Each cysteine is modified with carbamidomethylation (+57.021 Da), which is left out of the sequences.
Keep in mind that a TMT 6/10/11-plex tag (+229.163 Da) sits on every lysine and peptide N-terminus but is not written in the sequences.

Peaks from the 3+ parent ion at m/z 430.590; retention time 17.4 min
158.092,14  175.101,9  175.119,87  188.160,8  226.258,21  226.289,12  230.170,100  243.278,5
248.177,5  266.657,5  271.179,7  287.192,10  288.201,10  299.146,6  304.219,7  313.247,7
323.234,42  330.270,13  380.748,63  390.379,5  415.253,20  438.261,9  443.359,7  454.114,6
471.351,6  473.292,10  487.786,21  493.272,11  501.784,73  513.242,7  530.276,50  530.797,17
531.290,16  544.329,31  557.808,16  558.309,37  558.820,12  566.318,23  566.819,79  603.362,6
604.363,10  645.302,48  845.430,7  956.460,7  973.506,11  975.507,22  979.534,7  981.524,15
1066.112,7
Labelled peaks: 158.092 y1-17, 175.119 y1, 230.170 tag ion, 271.179 y2-17, 287.192 b1, 288.201 y2, 323.234 y3(2+), 380.748 y4(2+), 415.253 b2, 438.261 y5(2+), 471.351 KI internal, 473.292 DK internal, 493.272 b5-17(2+), 501.784 b5(2+), 530.276 b3, 645.302 b4
Possible sequences:
- GQDDKIR, probability 99%
Mods: only the fixed ones
Calculated monoisotopic mass: 1288.7505 Da
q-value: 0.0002
Protein match: EH domain-containing protein 4 (EHD4, Q9H223)
Residues: 212-218
Protein's organism: Homo sapiens

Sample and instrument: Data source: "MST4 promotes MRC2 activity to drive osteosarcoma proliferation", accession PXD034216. Species: Homo sapiens. The protein sample was treated with trypsin for digestion. How were the spectra acquired? On Orbitrap Fusion, using HCD.